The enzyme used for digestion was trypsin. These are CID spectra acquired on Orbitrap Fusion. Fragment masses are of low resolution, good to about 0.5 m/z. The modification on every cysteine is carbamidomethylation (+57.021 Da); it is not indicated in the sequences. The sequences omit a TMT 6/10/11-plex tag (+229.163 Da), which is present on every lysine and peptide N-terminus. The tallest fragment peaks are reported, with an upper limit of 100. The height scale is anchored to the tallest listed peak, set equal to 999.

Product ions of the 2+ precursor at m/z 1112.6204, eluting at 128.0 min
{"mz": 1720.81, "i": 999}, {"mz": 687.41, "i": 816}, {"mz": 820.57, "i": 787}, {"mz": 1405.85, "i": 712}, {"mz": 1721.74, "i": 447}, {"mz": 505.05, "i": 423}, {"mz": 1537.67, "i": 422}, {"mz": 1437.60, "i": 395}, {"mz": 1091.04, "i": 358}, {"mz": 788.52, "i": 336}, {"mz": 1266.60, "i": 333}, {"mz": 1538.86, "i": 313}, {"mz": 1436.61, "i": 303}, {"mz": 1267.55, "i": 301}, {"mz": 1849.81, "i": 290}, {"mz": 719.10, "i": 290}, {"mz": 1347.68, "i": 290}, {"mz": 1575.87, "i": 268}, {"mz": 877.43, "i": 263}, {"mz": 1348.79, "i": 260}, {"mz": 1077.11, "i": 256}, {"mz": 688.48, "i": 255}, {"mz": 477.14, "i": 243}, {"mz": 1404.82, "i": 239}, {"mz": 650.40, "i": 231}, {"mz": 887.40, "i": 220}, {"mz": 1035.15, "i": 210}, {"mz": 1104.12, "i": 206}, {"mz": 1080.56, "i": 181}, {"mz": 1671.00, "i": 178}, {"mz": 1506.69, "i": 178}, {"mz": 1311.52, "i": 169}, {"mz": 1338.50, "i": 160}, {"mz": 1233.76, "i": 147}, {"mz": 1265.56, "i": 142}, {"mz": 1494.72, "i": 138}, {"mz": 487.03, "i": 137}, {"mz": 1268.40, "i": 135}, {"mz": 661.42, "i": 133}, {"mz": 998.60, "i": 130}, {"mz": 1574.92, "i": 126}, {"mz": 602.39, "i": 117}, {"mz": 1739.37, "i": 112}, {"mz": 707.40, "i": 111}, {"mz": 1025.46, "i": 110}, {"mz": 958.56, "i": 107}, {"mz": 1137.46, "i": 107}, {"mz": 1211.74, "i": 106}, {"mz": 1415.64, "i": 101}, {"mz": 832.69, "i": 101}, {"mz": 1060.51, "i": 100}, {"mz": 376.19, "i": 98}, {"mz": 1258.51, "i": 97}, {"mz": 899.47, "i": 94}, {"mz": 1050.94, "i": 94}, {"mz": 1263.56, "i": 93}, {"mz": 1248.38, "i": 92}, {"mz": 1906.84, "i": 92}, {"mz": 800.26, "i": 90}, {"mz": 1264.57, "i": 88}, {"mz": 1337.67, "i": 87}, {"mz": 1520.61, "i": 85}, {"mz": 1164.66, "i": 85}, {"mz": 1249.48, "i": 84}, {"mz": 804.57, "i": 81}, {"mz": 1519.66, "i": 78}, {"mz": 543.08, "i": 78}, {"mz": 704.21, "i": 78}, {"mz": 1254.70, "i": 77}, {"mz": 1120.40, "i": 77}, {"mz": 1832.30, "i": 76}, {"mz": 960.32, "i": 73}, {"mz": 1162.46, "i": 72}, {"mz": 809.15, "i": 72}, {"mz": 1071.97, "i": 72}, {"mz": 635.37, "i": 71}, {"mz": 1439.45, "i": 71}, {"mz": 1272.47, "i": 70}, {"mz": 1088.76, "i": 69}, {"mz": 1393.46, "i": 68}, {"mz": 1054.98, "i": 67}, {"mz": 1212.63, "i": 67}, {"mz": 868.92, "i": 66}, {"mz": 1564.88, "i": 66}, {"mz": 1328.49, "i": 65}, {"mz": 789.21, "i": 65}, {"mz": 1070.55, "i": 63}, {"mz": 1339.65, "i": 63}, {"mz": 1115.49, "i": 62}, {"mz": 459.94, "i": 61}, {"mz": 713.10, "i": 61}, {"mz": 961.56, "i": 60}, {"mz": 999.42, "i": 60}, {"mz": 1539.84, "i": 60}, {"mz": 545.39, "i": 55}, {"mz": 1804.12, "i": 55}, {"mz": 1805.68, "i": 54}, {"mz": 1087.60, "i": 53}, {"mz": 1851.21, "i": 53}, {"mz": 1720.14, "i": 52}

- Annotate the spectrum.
  376.19 -> y1 +K | 477.14 -> y2 +T | 687.41 -> y4 +PL | 788.52 -> y5 +T | 887.40 -> y6 +V | 958.56 -> y7 +A | 1087.60 -> y8 +E | 1347.68 -> y10 +PY | 1404.82 -> y11 +G | 1574.92 -> y13 +GL | 487.03 -> b2 +EQ | 650.40 -> b3 +Y | 707.40 -> b4 +G | 820.57 -> b5 +L | 877.43 -> b6 +G | 1137.46 -> b8 +PY | 1266.60 -> b9 +E | 1337.67 -> b10 +A | 1436.61 -> b11 +V | 1537.67 -> b12 +T | 1070.55 -> y8-NH3 | 1233.76 -> y9-NH3 | 1120.40 -> b8-NH3 | 1519.66 -> b12-H2O | 1520.61 -> b12-NH3 | 688.48 -> y4 iso1 | 1267.55 -> b9 iso1 | 1348.79 -> y10 iso1 | 1538.86 -> b12 iso1

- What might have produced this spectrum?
  EQYGLGPYEAVTPLTK (very high)